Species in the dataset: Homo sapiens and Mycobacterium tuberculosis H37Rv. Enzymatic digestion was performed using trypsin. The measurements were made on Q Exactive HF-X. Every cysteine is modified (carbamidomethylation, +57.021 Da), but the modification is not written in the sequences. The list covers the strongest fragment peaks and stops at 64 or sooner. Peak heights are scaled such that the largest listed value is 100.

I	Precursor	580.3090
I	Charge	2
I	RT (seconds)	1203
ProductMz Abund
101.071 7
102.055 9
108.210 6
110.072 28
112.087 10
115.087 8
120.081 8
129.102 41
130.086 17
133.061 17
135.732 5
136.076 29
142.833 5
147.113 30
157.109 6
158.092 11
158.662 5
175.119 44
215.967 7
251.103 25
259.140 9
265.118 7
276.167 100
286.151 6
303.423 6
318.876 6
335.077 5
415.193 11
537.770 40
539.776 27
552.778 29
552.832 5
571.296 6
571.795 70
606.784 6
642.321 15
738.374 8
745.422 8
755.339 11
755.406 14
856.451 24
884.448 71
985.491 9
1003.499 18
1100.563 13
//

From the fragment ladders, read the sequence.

In neutral form, the 2+ precursor at m/z 580.3090 has a mass of 1158.603 Da.

The y ions, taken from the C-terminus, build up from water plus a proton (19.018):
y1 175.119: +156.101 = R
y2 276.167: +101.048 = T
y(n) 745.422: +469.255 = a gap that this step does not resolve
y(n) 1003.499: +258.077 = maybe E + E
Whole peptide (MH+) minus the last y ion: 156.11 = R

Series: b; read from: N-terminus; start: a proton (1.007):
b2 286.151: +285.144 = maybe E + R, or V + W; order not shown
b3 415.193: +129.042 = E
b5 642.321: +227.128 = maybe A + R, or L/I + N, or Q + V; order not shown
b6 755.406: +113.085 = L/I
b7 884.448: +129.042 = E
b8 985.491: +101.043 = T
(MH+ - H2O) less the final b ion: 156.11 = R

b 286.151 plus y 1003.499 differs from the neutral mass plus two protons by 129.03 = E

Sequence with mass gaps: REE<227.128>LETR. I and L are not distinguished.

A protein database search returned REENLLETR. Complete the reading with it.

- NL: calculated 227.127, observed 227.128
Its calculated mass is 1158.599 Da, and the precursor gives 1158.603.

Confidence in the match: 0.99
Labelled peaks: 102.06 -> immonium E, 112.09 -> immonium R-NH3, 157.11 -> y1-H2O, 158.09 -> y1-NH3, 175.12 -> y1, 259.14 -> y2-NH3, 276.17 -> y2, 286.15 -> b2, 415.19 -> b3, 571.30 -> prec-H2O++, 571.80 -> prec-NH3++, 642.32 -> b5, 738.37 -> b6-NH3, 745.42 -> y6, 755.41 -> b6, 856.45 -> y7-H2O, 884.45 -> b7, 985.49 -> b8, 1003.50 -> y8